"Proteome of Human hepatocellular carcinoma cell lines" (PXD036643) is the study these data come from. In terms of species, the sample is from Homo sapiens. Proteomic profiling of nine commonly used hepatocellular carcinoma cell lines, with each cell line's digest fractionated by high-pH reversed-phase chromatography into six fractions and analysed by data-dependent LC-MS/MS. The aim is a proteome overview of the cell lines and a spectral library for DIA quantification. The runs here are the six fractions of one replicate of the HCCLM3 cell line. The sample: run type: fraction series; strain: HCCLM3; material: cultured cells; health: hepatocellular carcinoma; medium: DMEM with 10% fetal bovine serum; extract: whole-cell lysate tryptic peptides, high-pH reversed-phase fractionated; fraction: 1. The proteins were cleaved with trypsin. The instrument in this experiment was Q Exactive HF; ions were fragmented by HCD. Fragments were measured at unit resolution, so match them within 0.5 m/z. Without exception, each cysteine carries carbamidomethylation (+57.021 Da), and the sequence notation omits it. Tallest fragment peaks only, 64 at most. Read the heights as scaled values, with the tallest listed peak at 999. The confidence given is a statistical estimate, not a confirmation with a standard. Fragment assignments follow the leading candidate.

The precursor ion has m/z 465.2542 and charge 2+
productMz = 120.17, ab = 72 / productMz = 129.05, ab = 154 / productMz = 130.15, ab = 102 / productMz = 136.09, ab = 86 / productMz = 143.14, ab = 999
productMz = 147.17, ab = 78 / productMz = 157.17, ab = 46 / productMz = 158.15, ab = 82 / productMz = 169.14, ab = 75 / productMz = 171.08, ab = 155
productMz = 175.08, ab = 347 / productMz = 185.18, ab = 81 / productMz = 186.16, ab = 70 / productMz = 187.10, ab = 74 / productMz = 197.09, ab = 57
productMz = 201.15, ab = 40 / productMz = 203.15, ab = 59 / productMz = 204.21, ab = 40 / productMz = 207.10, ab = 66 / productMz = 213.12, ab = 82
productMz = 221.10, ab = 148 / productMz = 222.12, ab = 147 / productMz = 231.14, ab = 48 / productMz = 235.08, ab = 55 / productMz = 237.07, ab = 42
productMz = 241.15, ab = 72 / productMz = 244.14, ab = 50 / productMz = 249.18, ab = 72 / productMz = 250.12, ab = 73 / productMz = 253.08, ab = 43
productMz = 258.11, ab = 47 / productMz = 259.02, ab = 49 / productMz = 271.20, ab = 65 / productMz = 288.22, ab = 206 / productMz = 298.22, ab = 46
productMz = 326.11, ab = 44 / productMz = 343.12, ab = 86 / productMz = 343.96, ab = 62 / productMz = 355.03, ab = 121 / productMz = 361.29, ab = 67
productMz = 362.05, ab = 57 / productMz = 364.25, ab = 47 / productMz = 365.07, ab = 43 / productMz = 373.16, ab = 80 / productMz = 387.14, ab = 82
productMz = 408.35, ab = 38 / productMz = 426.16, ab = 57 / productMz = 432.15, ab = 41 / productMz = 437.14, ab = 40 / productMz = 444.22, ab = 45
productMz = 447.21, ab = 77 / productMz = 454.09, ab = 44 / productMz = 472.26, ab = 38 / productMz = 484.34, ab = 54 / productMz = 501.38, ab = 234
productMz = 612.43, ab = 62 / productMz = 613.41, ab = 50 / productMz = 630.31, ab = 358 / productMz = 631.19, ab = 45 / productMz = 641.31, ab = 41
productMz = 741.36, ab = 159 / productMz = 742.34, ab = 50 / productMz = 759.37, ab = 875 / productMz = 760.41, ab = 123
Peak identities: y1 +R at 175.08 | y2 +L at 288.22 | y3 +V at 387.14 | y4 +N at 501.38 | y5 +E at 630.31 | y6 +E at 759.37 | b2 +GI at 171.08 | y1-H2O at 157.17 | y1-NH3 at 158.15 | y2-NH3 at 271.20 | y4-NH3 at 484.34 | y6-H2O at 741.36 | a2 at 143.14 | y5 isotope at 631.19 | y6 isotope at 760.41
Suggested sequence: GIEENVLR [0.99]
Modifications: none | Calculated mass: 928.4978 Da | Error: -4.2 ppm | Source protein: Nck-associated protein 5-like (NCKAP5L, Q9HCH0) | Position in protein: 890-897 | Taxon: Homo sapiens | Neutral mass: 928.494 Da | Stretches of unproven order: G1-I2